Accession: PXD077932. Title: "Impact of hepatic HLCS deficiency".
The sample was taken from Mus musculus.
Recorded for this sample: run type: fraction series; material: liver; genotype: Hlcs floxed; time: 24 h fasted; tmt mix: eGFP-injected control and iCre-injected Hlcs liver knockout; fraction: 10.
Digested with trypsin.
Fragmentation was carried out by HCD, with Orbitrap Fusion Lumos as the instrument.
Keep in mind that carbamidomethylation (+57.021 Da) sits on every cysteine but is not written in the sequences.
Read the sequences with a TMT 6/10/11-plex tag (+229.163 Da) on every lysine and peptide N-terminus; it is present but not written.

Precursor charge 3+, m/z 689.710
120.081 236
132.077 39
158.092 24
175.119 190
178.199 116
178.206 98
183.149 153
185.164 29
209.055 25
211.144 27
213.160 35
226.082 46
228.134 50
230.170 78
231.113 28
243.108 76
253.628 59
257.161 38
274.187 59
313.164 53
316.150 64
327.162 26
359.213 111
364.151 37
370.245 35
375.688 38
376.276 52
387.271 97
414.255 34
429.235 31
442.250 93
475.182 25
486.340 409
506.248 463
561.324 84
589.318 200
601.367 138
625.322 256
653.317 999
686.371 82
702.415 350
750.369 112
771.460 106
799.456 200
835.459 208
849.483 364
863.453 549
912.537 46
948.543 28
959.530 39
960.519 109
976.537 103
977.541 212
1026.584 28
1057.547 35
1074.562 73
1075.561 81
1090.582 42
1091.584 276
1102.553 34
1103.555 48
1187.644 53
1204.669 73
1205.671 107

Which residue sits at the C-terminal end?
Arginine (R).

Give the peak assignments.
{"175.119": "y1 +R", "274.187": "y2 +V", "387.271": "y3 +L", "486.340": "y4 +V", "601.367": "y5 +D", "702.415": "y6 +T", "849.483": "y7 +F", "977.541": "y8 +Q", "1091.584": "y9 +N", "1204.669": "y10 +I", "359.213": "b1 +E", "506.248": "b2 +M[Oxidation]", "653.317": "b3 +F", "750.369": "b4 +P", "863.453": "b5 +I", "976.537": "b6 +I", "1090.582": "b7 +N", "158.092": "y1-NH3", "257.161": "y2-NH3", "370.245": "y3-NH3", "959.530": "y8-H2O", "960.519": "y8-NH3", "1074.562": "y9-NH3", "1187.644": "y10-NH3", "442.250": "b2-CH4SO", "589.318": "b3-CH4SO", "686.371": "b4-CH4SO", "799.456": "b5-CH4SO", "912.537": "b6-CH4SO", "1026.584": "b7-CH4SO", "625.322": "a3", "835.459": "a5", "948.543": "a6", "183.149": "internal-PI-CO", "185.164": "internal-VL-CO", "211.144": "internal-PI", "213.160": "internal-VL", "228.134": "internal-IN", "243.108": "internal-NQ", "316.150": "internal-TDV", "364.151": "internal-FTD", "429.235": "internal-TDVL", "120.081": "Imm-F", "230.170": "cleaved tag", "1075.561": "y9-NH3 13C", "1205.671": "y10 13C"}

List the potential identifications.
EM[Oxidation]FPIINQFTDVLVR
P(correct): 0.99

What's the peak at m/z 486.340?
The identity of the m/z 486.340 peak is y4: the last 4 residues (VLVR), charge 1+.

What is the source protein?
Cytochrome P450 3A13 (Cyp3a13, Q64464), residues 144 to 158.

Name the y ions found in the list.
y1, y2, y3, y4, y5, y6, y7, y8, y9 and y10.